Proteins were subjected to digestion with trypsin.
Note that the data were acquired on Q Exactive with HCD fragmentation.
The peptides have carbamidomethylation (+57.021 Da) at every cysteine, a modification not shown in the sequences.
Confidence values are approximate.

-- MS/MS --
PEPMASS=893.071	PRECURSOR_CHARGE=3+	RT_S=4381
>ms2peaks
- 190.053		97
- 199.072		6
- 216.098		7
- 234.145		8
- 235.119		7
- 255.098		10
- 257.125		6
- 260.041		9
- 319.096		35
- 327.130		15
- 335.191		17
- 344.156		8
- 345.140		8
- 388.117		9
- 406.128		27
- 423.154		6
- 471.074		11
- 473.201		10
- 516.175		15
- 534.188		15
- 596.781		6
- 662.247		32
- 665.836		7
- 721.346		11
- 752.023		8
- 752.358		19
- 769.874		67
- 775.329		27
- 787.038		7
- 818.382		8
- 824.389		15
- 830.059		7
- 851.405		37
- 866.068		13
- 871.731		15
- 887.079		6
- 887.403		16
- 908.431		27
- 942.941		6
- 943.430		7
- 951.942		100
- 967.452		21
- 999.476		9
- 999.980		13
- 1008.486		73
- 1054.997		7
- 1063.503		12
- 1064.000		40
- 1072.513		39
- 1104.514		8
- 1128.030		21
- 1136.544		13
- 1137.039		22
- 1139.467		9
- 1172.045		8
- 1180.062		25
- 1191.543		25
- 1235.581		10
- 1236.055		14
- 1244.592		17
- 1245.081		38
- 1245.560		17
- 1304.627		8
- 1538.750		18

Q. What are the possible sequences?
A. (+42.01)-M(+15.99)ESQQLSNYPHISHGSACASVTSK [99%]

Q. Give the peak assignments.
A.
234.145  y2 +SK
335.191  y3 +T
752.358  y7
967.452  y10 +GSA
1104.514  y11 +H
1191.543  y12 +S
1304.627  y13 +I
721.346  y14(2+) +H
1538.750  y15 +P
769.874  y15(2+)
851.405  y16(2+) +Y
908.431  y17(2+) +N
951.942  y18(2+) +S
1008.486  y19(2+) +L
1072.513  y20(2+) +Q
1136.544  y21(2+) +Q
1180.062  y22(2+) +S
787.038  y22(3+)
830.059  y23(3+) +E
190.053  b1 +(+42.01)-M(+15.99)
319.096  b2 +E
406.128  b3 +S
534.188  b4 +Q
662.247  b5 +Q
775.329  b6 +L
1139.467  b9 +SNY
942.941  y18-18(2+)
943.430  y18-17(2+)
999.476  y19-18(2+)
999.980  y19-17(2+)
1063.503  y20-18(2+)
1064.000  y20-17(2+)
1128.030  y21-17(2+)
1235.581  y23-18(2+)
255.098  b2-64
388.117  b3-18
516.175  b4-18
887.403  precursor-17(3+)
216.098  internal SQ
235.119  internal PH
257.125  internal QQ
327.130  internal ESQ-18
344.156  internal SQQ
345.140  internal ESQ
473.201  internal ESQQ
1137.039  y21(2+) isotope